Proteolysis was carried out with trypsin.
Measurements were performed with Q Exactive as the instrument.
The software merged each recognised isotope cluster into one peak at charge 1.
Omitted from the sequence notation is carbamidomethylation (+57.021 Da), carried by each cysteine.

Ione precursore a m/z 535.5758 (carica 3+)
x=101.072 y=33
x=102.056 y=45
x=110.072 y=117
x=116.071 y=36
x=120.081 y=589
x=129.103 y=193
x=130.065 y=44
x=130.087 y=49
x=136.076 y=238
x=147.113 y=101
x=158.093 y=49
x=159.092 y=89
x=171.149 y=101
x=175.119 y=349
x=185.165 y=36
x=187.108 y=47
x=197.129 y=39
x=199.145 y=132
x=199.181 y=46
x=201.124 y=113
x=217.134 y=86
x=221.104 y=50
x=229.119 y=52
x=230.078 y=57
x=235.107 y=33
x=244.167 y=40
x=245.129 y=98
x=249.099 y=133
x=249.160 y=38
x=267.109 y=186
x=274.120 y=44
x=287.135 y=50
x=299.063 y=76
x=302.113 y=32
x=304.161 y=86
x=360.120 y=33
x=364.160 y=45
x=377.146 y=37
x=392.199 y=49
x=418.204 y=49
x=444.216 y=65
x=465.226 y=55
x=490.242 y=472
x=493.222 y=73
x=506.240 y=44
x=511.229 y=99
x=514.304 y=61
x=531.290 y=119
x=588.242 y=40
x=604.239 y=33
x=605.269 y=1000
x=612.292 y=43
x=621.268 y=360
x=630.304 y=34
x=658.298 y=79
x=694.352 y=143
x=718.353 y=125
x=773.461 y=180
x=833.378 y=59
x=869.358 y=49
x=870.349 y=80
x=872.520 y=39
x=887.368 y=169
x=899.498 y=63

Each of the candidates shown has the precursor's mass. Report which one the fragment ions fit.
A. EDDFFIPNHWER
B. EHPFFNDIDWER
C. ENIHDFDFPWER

The answer is B. b and y ions matched in the spectrum: 3 for A, 11 for B and 3 for C.

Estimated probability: 99%
Ion assignments: 605.269 is y4, 120.081 is immonium F, 490.242 is y3, 621.268 is int PFFND, 175.119 is y1, 267.109 is b2, 887.368 is b7, 249.099 is b2-18, 718.353 is y5, 110.072 is immonium H, 201.124 is int DI-28, 511.229 is b4, 245.129 is int PF, 159.092 is immonium W, 304.161 is y2, 217.134 is int PF-28, 870.349 is b7-17, 658.298 is b5, 493.222 is b4-18, 833.378 is y6, 230.078 is int ND, 229.119 is int DI, 287.135 is y2-17, 392.199 is int PFF, 158.093 is y1-17, 869.358 is b7-18, 364.160 is b3, 102.056 is a1, 274.120 is int DW-28, 506.240 is int PFFN, 588.242 is y4-17, 377.146 is int FND, 630.304 is a5, 302.113 is int DW